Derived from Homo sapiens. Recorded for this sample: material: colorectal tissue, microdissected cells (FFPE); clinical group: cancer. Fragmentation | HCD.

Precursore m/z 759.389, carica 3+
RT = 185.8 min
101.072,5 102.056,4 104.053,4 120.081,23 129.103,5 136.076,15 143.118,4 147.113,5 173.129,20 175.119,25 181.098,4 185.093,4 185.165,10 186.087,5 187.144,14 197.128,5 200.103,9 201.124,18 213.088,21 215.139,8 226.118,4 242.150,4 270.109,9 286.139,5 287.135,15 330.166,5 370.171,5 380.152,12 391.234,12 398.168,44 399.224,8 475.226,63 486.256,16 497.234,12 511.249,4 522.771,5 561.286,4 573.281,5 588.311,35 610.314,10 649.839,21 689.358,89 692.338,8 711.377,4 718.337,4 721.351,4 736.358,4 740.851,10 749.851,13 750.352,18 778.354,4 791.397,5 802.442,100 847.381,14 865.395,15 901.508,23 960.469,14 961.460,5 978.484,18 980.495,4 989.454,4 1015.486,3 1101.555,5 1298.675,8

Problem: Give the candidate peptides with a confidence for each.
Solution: (+42.01)-SVEKSYELPDGQVITIGNER
Estimated confidence: almost certain

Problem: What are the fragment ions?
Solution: 101.072 [imm(Q)]; 102.056 [a1]; 136.076 [imm(Y)]; 175.119 [y1]; 185.093 [int PD-CO]; 186.087 [int GQ]; 187.144 [int IT-CO]; 197.128 [int IT-H2O]; 201.124 [a2]; 213.088 [int PD]; 215.139 [int IT]; 270.109 [int PDG]; 287.135 [y2-NH3]; 330.166 [a3]; 398.168 [int PDGQ]; 475.226 [y4]; 486.256 [b4]; 497.234 [int PDGQV]; 588.311 [y5]; 649.839 [y12 2+]; 689.358 [y6]; 718.337 [b6-H2O]; 736.358 [b6]; 802.442 [y7]; 847.381 [b7-H2O]; 865.395 [b7]; 901.508 [y8]; 960.469 [b8-H2O]; 961.460 [b8-NH3]; 978.484 [b8]; 1298.675 [y12]

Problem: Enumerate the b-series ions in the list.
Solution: b4, b6, b7 and b8.

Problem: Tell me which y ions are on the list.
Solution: y1, y4, y5, y6, y7, y8 and y12.

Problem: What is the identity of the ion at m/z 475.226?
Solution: The peak at m/z 475.226 is y4: the last 4 residues (GNER), charge 1+.